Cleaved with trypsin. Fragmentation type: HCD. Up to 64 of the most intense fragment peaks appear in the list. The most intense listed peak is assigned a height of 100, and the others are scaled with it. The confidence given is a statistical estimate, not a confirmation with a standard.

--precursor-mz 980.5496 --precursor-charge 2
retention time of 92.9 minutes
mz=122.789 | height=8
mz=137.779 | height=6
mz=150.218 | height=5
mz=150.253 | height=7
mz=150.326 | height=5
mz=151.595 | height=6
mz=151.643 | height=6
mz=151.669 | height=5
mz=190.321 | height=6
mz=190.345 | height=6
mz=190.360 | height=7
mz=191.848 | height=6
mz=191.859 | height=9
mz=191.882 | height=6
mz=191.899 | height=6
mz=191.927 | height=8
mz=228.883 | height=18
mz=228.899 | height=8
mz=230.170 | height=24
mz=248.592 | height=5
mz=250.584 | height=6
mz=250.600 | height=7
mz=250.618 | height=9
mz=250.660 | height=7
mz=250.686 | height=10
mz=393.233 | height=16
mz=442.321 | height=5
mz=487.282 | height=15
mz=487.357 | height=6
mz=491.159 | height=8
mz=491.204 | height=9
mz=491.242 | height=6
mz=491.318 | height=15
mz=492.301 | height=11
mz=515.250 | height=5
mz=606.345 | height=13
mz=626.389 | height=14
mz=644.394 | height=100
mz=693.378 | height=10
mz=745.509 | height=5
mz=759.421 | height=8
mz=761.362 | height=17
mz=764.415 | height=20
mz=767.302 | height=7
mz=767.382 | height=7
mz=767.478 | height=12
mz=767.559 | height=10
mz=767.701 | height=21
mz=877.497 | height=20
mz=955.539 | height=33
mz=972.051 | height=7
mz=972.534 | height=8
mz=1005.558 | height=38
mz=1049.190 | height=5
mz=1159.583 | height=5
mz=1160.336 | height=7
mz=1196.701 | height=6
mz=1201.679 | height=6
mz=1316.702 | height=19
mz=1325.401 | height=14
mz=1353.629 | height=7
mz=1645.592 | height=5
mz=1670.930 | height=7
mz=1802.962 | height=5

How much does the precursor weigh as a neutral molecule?
Multiplying (m/z − 1.00728) by 2 gives a neutral mass of 1959.085 Da.

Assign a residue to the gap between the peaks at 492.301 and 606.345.
The observed gap, 114.044, agrees with the residue mass of asparagine (N), 114.043.

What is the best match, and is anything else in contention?
[+229.1629]-YVNSALQPVDPNGK[+229.1629]
Posterior probability: 0.99

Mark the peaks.
mz,ion
644.39,y4
1005.56,b7
955.54,y7
230.17,intact tag
764.42,b5
877.50,b6
1316.70,b10
393.23,b1
606.35,b3
492.30,b2
693.38,b4
759.42,y5
1201.68,b9

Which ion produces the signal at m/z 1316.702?
Peak at m/z 1316.702, assigned b10: the first 10 residues (YVNSALQPVD), charge 1+.

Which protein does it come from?
YceG-like family protein (A0A4P9I8J8), residues 47 to 60; it is shared, with other genes numbering 1.

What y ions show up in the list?
y4, y5 and y7.